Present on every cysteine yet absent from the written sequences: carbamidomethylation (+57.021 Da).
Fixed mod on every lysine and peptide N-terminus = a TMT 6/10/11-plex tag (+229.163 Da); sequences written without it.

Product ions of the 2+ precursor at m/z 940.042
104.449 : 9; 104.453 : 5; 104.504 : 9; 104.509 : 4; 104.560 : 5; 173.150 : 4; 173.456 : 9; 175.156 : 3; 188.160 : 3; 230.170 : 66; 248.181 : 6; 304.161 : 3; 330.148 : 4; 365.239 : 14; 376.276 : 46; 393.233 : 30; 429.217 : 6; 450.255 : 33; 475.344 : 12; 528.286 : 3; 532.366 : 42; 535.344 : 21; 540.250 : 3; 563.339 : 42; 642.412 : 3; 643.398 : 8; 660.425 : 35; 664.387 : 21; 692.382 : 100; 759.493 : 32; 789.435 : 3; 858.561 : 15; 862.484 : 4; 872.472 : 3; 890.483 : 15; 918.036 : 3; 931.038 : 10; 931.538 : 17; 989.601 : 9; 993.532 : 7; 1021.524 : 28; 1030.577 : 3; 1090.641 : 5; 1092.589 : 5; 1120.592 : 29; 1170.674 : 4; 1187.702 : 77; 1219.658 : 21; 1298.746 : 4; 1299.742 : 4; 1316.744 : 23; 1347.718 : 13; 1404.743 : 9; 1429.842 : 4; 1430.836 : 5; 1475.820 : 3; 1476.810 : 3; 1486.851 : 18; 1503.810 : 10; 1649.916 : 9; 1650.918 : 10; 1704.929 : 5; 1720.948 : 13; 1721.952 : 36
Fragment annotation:
- 376.276: y_1
- 475.344: y_2
- 532.366: y_3
- 660.425: y_4
- 759.493: y_5
- 858.561: y_6
- 989.601: y_7
- 1090.641: y_8
- 1187.702: y_9
- 1316.744: y_10
- 1429.842: y_11
- 1486.851: y_12
- 393.233: b_1
- 450.255: b_2
- 563.339: b_3
- 692.382: b_4
- 789.435: b_5
- 890.483: b_6
- 1021.524: b_7
- 1120.592: b_8
- 1219.658: b_9
- 1347.718: b_10
- 1404.743: b_11
- 1503.810: b_12
- 642.412: y_4-H2O
- 643.398: y_4-NH3
- 1170.674: y_9-NH3
- 1298.746: y_10-H2O
- 872.472: b_6-H2O
- 365.239: a_1
- 535.344: a_3
- 664.387: a_4
- 862.484: a_6
- 993.532: a_7
- 1475.820: a_12
- 931.038: parent-H2O++
- 330.148: int PTM
- 429.217: int PTMV
- 528.286: int PTMVV
- 230.170: intact tag
- 931.538: parent-H2O++ 13C
- 1299.742: y_10-H2O 13C
- 1430.836: y_11 13C
Interpretation: YGIEPTMVVQGVK
Posterior probability: 0.99
Alternative assignments: nothing close
Molecular formula: C80[13C]8H145N17[15N]2O23S | Calculated monoisotopic mass: 1878.0691 Da | Organism: Homo sapiens | Measured neutral mass: 1878.069 Da | Order taken from the database: none

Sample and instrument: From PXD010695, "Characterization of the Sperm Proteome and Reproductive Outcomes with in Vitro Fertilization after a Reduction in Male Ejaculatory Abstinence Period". The sample originates from Homo sapiens. Recorded for this sample: material: sperm from semen; clinical group: normal. Digested with trypsin. How were the spectra acquired? On Orbitrap Fusion, using HCD.